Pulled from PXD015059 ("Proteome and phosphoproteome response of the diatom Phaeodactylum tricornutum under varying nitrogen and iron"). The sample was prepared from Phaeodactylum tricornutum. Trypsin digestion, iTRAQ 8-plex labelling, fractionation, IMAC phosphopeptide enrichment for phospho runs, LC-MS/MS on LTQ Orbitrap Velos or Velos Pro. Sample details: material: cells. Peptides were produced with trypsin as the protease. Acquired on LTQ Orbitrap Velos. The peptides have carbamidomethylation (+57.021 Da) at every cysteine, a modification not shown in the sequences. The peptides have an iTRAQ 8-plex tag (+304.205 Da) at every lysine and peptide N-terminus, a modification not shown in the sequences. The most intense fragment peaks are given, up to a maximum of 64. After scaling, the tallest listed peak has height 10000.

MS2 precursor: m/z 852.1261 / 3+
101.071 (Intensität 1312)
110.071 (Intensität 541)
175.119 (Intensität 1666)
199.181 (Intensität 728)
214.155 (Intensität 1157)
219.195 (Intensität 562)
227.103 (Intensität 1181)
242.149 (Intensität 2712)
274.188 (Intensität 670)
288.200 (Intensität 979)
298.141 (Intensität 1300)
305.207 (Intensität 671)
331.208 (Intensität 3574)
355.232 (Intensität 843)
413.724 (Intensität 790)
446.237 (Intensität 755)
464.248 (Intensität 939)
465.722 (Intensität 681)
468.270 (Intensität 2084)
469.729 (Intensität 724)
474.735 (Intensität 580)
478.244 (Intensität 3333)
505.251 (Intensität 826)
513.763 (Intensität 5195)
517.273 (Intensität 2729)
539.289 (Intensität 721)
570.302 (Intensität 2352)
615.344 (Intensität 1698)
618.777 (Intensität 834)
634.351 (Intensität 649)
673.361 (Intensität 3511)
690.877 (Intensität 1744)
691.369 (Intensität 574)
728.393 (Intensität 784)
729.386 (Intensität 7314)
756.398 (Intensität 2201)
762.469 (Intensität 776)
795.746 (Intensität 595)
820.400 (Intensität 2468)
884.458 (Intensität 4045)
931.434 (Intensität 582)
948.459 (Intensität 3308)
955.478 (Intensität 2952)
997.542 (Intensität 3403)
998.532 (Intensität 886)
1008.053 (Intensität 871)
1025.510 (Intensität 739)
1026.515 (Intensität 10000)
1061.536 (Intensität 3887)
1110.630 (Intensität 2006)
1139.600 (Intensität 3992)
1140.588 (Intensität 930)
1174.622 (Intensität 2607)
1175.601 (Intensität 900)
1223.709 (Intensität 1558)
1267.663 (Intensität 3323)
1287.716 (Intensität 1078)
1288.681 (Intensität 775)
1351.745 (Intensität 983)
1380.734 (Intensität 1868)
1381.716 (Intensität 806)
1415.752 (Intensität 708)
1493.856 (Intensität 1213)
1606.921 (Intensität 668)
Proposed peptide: YFNPEAIQILIQM[+15.9949]GVAN[+0.9840]GVR
Confidence: 99%
Next best: none
Formula: C108[13C]7H184N29[15N]O33S; Error: -0.1 ppm; Backbone bonds with an ion: 17 of 19; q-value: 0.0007; Taxon: Phaeodactylum tricornutum; Measured neutral mass: 2553.356 Da
Peak annotations: {"101.071": "immonium Q", "175.119": "y1", "214.155": "int. IQ-CO", "227.103": "int. PE", "242.149": "int. IQ", "274.188": "y2", "298.141": "int. PEA", "331.208": "y3", "355.232": "int. IQI", "446.237": "y4", "468.270": "b1", "474.735": "y9^2+", "517.273": "y5", "615.344": "b2", "673.361": "y7", "729.386": "b3", "756.398": "y8-CH4SO", "820.400": "y8", "884.458": "y9-CH4SO", "931.434": "y9-NH3", "948.459": "y9", "955.478": "b5", "997.542": "y10-CH4SO", "1026.515": "b6", "1061.536": "y10", "1110.630": "y11-CH4SO", "1139.600": "b7", "1174.622": "y11", "1223.709": "y12-CH4SO", "1267.663": "b8", "1287.716": "y12", "1380.734": "b9", "1415.752": "y13", "1493.856": "b10", "1606.921": "b11"}